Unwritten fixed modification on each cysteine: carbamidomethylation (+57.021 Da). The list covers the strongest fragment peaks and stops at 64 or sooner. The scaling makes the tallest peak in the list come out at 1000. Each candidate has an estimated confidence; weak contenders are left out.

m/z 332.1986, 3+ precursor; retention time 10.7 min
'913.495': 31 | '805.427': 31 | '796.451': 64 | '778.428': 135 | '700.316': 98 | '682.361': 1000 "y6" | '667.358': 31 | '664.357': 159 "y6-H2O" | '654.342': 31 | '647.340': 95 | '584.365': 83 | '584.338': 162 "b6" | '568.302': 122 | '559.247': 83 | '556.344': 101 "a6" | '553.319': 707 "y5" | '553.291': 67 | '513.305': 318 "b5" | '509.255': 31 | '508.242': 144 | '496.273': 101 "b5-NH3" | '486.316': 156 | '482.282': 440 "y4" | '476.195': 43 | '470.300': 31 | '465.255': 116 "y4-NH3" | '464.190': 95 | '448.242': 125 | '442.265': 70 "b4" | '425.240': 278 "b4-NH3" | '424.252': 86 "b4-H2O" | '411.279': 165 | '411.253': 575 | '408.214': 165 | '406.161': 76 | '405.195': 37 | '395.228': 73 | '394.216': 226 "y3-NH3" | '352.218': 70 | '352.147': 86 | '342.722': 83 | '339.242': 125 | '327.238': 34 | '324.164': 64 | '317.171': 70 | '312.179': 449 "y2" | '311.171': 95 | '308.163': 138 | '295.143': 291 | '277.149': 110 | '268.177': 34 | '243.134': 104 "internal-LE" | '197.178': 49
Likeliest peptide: KALEAAVHR (99%)
Modifications: none
Molecular formula: C43H75N15O12
Cleavages seen: 5 of 8
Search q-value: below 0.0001
Source protein: asparagine synthase (glutamine-hydrolyzing) (asnB_2, A0A1G5EHP0)
Observed mass: 993.574 Da
Stretches of unproven order: K1-L3, H8-R9

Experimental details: Biological source: Flavobacterium sp. F52. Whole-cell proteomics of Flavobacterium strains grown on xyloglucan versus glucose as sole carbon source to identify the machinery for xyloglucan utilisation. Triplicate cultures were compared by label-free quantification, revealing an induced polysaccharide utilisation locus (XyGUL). Conditions of this sample: strain: DSM2064 (UW101); material: whole cells; medium: minimal A medium with xyloglucan. Enzyme: trypsin. The experiment used Orbitrap Fusion as its mass spectrometer.